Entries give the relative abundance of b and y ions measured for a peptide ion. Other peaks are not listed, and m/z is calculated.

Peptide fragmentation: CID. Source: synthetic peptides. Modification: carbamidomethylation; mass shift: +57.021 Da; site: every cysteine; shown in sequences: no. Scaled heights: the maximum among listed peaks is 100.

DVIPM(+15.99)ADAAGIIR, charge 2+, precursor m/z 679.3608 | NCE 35
215.10 2 b2
288.20 2 y2
328.19 3 b3
458.31 1 y4
515.77 100 y10++
529.35 1 y5
572.27 12 b5
715.41 5 y7
786.45 1 y8
829.38 2 b8
1030.54 19 y10
1070.52 1 b11

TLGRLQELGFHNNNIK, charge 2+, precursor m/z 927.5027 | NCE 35
374.24 2 y3
428.26 8 b4
456.27 4 b8++
488.28 9 y4
541.35 8 b5
558.31 2 b10++
593.30 8 y10++
602.33 12 y5
626.84 9 b11++
669.40 14 b6
683.86 12 b12++
713.88 2 y12++
739.38 21 y6
740.89 16 b13++
791.93 8 y13++
797.91 85 b14++
798.45 73 b7
820.44 24 y14++
854.45 100 b15++
876.98 9 y15++
886.45 16 y7
911.53 50 b8
943.47 21 y8
968.55 18 b9
1056.56 25 y9
1115.62 45 b10
1185.60 10 y10
1252.68 34 b11
1313.66 2 y11
1366.72 18 b12
1426.74 4 y12
1480.77 6 b13
1707.89 1 b15

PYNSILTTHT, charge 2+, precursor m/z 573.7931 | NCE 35
257.12 12 y2
261.12 31 b2
343.20 3 y6++
358.17 13 y3
375.17 46 b3
386.71 2 y7++
443.74 14 y8++
459.22 53 y4
462.20 22 b4
514.26 70 b9++
525.27 16 y9++
685.39 30 y6
688.37 31 b6
772.42 39 y7
789.41 7 b7
886.46 100 y8
890.46 5 b8
1027.52 7 b9
1049.53 17 y9

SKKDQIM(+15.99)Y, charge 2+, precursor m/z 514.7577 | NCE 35
182.08 11 y1
216.13 29 b2
329.12 71 y2
344.23 11 b3
350.70 4 b6++
407.19 4 y6++
424.22 100 b7++
442.20 21 y3
459.26 32 b4
471.24 11 y7++
570.26 21 y4
587.31 18 b5
685.29 11 y5
700.40 89 b6
813.38 75 y6
847.43 14 b7

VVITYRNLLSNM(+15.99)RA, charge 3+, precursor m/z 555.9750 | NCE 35
199.14 5 b2
297.64 1 y5++
312.23 2 b3
354.18 1 y6++
413.28 3 b4
423.75 2 b7++
467.74 3 y8++
480.29 9 b8++
507.23 3 y4
536.83 11 b9++
545.79 3 y9++
580.35 1 b10++
594.27 14 y5
627.32 11 y10++
677.85 22 y11++
707.35 4 y6
710.88 2 b12++
732.44 2 b6
734.39 100 y12++
783.92 2 y13++
788.94 6 b13++
959.57 2 b8

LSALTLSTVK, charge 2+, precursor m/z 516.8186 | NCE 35
201.12 25 b2
246.18 2 y2
272.16 18 b3
347.23 13 y3
381.24 1 y7++
385.24 24 b4
416.76 6 y8++
434.26 36 y4
460.28 3 y9++
486.29 13 b5
547.34 35 y5
599.38 14 b6
648.39 100 y6
686.41 5 b7
761.48 42 y7
832.51 96 y8
886.52 3 b9
919.55 29 y9

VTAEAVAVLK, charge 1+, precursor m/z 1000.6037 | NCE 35
359.27 6 y3
401.20 3 b4
430.30 24 y4
472.24 16 b5
529.37 10 y5
571.31 19 b6
600.41 17 y6
642.35 100 b7
729.45 4 y7
741.41 50 b8
800.49 10 y8
854.50 55 b9
901.54 1 y9

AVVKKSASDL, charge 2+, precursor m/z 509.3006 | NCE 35
171.11 15 b2
247.13 6 y2
270.18 7 b3
334.16 4 y3
342.72 3 b7++
374.71 4 y7++
386.24 4 b8++
398.28 3 b4
405.20 4 y4
424.25 79 y8++
443.75 100 b9++
473.78 29 y9++
492.23 12 y5
526.37 4 b5
613.40 7 b6
620.33 32 y6
684.44 9 b7
748.42 42 y7
771.47 7 b8
847.49 46 y8
886.50 3 b9

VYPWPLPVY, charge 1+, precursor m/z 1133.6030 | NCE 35
378.20 13 y3
546.27 2 b4
588.34 48 y5
643.32 1 b5
756.41 33 b6
774.42 3 y6
853.46 2 b7
871.47 100 y7
952.53 26 b8
1034.53 3 y8